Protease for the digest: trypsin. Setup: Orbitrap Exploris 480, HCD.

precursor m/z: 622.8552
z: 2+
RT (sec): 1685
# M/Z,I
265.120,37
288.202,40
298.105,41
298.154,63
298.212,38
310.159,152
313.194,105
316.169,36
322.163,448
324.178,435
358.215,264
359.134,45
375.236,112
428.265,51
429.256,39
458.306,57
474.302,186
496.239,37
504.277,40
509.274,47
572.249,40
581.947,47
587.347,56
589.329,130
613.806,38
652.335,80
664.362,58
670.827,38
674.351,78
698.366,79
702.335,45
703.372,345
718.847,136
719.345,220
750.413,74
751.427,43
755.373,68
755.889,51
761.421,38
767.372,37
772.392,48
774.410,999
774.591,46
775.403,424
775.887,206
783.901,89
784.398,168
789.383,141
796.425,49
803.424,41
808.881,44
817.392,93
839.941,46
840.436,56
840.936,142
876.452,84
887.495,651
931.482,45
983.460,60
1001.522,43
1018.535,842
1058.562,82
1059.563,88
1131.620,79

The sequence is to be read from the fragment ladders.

From precursor m/z 622.8552 and charge 2+, the neutral mass comes to 1243.696 Da.

Starting from water plus a proton (19.018), the y series reads from the C-terminus:
y2 288.202: +269.184 = possibly L/I + R (order not shown)
y3 375.236: +87.034 = S
y4 474.302: +99.066 = V
y5 589.329: +115.027 = D
y6 703.372: +114.043 = N
y7 774.410: +71.038 = A
y8 887.495: +113.085 = L/I
y9 1018.535: +131.040 = M
y10 1131.620: +113.085 = L/I
From the final y ion to the whole peptide (MH+): 113.08 = L/I

Sequence with mass gaps: LLMLANDVS{269.184}. Each L may be isoleucine.

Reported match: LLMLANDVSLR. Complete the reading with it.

LR accounts for the 269.184 gap (calc. 269.185).
Peptide mass: 1243.696 Da (calculated).

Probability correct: 99%
Peak labels: {"774.410": "y7", "1018.535": "y9", "887.495": "y8", "703.372": "y6", "358.215": "b3", "474.302": "y4", "589.329": "y5", "375.236": "y3", "1131.620": "y10", "288.202": "y2", "429.256": "int. LMLA", "316.169": "int. MLA"}